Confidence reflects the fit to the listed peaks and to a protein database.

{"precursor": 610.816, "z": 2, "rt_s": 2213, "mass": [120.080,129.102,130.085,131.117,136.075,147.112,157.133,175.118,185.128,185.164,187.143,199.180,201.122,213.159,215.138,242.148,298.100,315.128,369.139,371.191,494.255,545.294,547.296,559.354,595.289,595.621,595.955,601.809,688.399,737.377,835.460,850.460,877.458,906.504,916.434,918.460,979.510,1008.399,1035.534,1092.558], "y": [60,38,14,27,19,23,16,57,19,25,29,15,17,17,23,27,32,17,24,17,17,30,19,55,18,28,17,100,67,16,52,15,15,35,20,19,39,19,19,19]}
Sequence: QGEAFEGTLIR (secure)
PTMs: none | Formula: C53H85N15O18 | Bond coverage: 7 of 10 | Protein match: Spectrin beta chain (unc-70, E0AHA7) | Precursor neutral mass: 1219.617 Da
Explained peaks:
F immonium	120.080
y1	175.118
internal TL-CO	187.143
internal TL	215.138
b3-NH3	298.100
b3	315.128
b4-NH3	369.139
y5	559.354
precursor-H2O(2+)	601.809
y6	688.399
y7	835.460
y8	906.504
y9	1035.534
y10	1092.558

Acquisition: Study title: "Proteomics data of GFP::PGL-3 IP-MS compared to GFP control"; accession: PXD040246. In terms of species, the sample is from Caenorhabditis elegans. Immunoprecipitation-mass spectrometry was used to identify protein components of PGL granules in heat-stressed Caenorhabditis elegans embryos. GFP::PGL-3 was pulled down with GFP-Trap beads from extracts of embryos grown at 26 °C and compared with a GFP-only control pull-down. Experimental condition: material: embryos; treatment: heat stress (26 °C); extract: GFP-Trap immunoprecipitation. The digest was prepared with trypsin. Instrument and fragmentation method: Orbitrap Exploris 480, HCD.